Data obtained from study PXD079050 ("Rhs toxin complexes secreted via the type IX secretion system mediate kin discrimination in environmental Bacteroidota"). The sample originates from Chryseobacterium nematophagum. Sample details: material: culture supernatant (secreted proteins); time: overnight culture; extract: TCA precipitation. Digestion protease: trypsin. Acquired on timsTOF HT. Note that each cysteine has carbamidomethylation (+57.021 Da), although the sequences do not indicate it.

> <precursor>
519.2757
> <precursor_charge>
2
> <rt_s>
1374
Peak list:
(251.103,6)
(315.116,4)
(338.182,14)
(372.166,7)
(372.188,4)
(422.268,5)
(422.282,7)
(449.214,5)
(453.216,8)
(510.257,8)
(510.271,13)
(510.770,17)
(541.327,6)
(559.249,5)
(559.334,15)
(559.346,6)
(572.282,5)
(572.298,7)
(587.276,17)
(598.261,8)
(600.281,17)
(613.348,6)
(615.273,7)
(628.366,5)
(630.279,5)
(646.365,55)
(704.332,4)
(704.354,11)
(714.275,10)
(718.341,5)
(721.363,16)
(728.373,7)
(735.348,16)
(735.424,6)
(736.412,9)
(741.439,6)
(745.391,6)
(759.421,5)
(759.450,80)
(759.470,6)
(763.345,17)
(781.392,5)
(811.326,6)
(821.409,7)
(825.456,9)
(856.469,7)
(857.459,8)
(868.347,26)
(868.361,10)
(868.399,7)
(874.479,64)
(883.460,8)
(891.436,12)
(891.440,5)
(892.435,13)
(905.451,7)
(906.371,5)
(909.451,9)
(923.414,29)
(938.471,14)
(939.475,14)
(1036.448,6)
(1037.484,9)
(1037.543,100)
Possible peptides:
1) YDLSHFKK	99%
Theoretical neutral mass: 1036.5342 Da
Matched intensity: 56%
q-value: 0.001
Protein: Propionyl-CoA synthetase (prpE, A0A3M7TFW3)
Location: 354-361
Taxon: Chryseobacterium nematophagum
Peak labels: 251.103 a2, 338.182 internal-LSH, 372.166 internal-SHF, 422.282 y3, 510.271 parent-H2O^2, 510.770 parent-H2O^2 M+1, 541.327 y4-H2O, 559.334 y4, 598.261 b5-H2O, 646.365 y5, 735.348 a6, 741.439 y6-H2O, 759.450 y6, 763.345 b6, 856.469 y7-H2O, 857.459 y7-NH3, 874.479 y7, 891.436 b7, 892.435 b7 M+1, 1037.543 parent